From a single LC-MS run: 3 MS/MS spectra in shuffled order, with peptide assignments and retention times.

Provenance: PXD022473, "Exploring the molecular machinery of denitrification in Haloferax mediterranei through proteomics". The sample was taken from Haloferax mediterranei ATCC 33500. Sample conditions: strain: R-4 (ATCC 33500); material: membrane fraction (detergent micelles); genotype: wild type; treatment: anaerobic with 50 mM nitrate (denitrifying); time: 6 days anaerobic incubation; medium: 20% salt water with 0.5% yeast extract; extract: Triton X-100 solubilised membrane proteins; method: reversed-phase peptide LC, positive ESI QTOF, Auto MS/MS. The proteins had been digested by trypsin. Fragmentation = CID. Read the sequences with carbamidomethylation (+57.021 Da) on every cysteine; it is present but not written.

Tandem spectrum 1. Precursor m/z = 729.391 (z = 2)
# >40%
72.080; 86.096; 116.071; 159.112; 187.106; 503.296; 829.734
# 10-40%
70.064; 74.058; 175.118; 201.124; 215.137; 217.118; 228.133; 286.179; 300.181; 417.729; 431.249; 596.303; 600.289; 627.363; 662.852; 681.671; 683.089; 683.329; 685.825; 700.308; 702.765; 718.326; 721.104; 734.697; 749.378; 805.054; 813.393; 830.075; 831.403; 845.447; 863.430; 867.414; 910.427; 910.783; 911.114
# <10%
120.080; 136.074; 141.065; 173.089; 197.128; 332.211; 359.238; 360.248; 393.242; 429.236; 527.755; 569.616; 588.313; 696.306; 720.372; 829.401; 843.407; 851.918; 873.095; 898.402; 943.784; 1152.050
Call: SVVTESDIPVLTTP
Probability: 0.99
Ion assignments:
ion	m/z
Imm-P	70.064
Imm-V	72.080
Imm-L/I	86.096
y1	116.071
a2	159.112
b2	187.106
internal PV	197.128
internal VT	201.124
internal LT	215.137
y2	217.118
b3	286.179
internal VVTE	429.236
y4	431.249
y6	627.363
b7-H2O	700.308
b7	718.326
p-H2O 2+	720.372
b8-H2O	813.393
b8	831.403
Retention time: 81.4 min

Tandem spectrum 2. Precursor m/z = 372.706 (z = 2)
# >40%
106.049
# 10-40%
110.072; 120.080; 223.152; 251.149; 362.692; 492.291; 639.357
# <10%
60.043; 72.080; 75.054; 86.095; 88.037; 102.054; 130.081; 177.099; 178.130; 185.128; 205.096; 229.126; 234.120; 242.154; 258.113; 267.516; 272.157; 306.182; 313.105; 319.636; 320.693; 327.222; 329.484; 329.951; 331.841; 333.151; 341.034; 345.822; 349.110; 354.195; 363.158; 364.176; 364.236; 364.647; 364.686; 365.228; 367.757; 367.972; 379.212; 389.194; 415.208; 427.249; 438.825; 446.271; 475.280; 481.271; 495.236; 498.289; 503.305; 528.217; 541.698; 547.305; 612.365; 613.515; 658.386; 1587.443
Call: LHIAGFS
Probability: 0.85
Ion assignments:
ion	m/z
Imm-L/I	86.095
y1	106.049
Imm-H	110.072
Imm-F	120.080
internal IA	185.128
internal GF	205.096
a2	223.152
b2	251.149
b3	364.236
b5	492.291
b6	639.357
Retention time: 52.9 min

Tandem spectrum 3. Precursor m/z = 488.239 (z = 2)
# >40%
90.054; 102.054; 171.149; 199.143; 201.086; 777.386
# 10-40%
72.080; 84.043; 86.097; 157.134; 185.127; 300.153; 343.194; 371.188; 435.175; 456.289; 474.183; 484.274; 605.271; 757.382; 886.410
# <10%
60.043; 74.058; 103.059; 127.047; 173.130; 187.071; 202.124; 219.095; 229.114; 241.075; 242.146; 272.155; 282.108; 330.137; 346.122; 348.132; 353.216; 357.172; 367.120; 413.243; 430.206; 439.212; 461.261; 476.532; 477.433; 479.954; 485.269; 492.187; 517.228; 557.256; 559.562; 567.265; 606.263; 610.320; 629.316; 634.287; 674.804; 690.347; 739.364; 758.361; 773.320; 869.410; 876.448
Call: ALGEIGSEEA
Probability: 0.99
Ion assignments:
ion	m/z
Imm-S	60.043
Imm-E-H2O	84.043
Imm-L/I	86.097
y1	90.054
Imm-E	102.054
Imm-E iso1	103.059
a2	157.134
b2	185.127
internal GE	187.071
y2-H2O	201.086
y2	219.095
b3	242.146
internal LGE	300.153
a4	343.194
internal SEE	346.122
y3	348.132
internal GEIG	357.172
b4	371.188
y4	435.175
y5-H2O	474.183
b5	484.274
y5	492.187
y6	605.271
b7-H2O	610.320
b8-H2O	739.364
y8-H2O	773.320
b9	886.410
Retention time: 39.9 min